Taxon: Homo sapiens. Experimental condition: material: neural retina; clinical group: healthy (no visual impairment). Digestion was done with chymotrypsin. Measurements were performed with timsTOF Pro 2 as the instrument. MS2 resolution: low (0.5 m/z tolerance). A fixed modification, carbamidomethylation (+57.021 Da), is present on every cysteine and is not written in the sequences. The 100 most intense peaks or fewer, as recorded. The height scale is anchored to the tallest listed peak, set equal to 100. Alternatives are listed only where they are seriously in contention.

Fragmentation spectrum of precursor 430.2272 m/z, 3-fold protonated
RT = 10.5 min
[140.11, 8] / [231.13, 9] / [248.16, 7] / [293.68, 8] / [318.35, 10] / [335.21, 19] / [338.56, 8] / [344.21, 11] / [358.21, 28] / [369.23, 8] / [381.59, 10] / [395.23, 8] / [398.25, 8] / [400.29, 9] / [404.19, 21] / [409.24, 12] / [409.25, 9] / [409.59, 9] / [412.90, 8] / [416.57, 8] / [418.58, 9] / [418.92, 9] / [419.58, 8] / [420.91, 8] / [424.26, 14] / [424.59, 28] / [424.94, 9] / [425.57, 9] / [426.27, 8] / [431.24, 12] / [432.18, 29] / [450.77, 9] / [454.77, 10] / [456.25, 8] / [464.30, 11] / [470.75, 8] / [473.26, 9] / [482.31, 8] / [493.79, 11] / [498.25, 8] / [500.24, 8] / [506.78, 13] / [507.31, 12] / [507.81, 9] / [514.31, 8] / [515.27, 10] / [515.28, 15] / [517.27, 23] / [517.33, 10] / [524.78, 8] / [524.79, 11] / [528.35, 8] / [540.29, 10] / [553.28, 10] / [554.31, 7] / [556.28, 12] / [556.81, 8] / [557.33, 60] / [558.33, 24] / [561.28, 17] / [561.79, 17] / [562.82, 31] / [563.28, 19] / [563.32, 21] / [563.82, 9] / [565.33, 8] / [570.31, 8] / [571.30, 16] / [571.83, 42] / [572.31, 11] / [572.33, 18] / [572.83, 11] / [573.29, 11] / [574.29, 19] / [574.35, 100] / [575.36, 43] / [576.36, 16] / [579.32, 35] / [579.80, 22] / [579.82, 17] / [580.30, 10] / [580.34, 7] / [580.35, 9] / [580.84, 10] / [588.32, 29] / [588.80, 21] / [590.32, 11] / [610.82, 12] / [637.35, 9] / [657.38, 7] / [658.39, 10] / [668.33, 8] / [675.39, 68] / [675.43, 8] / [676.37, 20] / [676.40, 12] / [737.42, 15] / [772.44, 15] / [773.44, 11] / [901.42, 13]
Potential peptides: {"LKDCPTGRITQ": "firm, 99%"}
Modifications: only the fixed ones | Formula: C53H93N17O18S | Mass error: -0.6 ppm | Backbone bonds with an ion: 6 of 10 | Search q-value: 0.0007 | From protein: Recoverin (RCVRN, P35243) | Protein positions: 36-46
Peak assignments:
248.16,y2 +TQ
517.33,y4 +RI
574.35,y5 +G
675.39,y6 +T
588.32,y10^2
358.21,b6^2
571.83,b10^2
231.13,y2-17
344.21,y3-17
557.33,y5-17
657.38,y6-18
579.32,y10-18^2
562.82,b10-18^2
500.24,b4-17 or y4-17
772.44,y7 or b7
558.33,y5-17 13C
575.36,y5 13C